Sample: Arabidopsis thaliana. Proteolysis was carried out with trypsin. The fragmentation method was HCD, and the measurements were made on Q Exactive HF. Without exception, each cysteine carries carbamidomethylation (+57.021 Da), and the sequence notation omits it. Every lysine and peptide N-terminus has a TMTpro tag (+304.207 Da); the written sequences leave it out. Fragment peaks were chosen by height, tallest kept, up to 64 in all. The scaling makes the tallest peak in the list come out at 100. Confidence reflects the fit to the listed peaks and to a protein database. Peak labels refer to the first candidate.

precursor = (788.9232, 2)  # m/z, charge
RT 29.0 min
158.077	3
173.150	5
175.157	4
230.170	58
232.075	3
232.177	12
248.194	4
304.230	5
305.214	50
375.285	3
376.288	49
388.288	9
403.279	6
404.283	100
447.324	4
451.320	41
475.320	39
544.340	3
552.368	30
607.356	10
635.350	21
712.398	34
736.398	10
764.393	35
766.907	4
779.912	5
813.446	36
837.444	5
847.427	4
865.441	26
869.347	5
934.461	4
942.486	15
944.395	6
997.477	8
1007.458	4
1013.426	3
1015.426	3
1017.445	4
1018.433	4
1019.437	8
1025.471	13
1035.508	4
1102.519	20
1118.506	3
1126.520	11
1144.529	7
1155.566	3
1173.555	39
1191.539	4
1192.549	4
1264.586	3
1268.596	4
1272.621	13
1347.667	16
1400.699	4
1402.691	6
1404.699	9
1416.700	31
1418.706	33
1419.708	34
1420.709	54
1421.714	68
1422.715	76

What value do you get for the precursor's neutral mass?
1575.832 Da, obtained as 2 × (m/z − 1.00728).

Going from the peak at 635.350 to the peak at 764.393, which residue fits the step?
Gap of 129.043 observed, consistent with residue mass 129.043 for glutamate (E).

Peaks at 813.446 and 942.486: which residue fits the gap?
Taking the difference yields 129.040, in agreement with glutamate (E), residue mass 129.043.

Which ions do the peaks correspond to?
451.320  y1
552.368  y2
712.398  y3
813.446  y4
942.486  y5
1102.519  y6
1173.555  y7
404.283  b1
475.320  b2
635.350  b3
764.393  b4
865.441  b5
1025.471  b6
1126.520  b7
847.427  b5-H2O
1007.458  b6-H2O
376.288  a1
447.324  a2
607.356  a3
736.398  a4
837.444  a5
997.477  a6
779.912  precursor-H2O++
232.075  internal AC
305.214  cleaved tag

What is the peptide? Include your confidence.
VACETCTK
ID confidence: 99%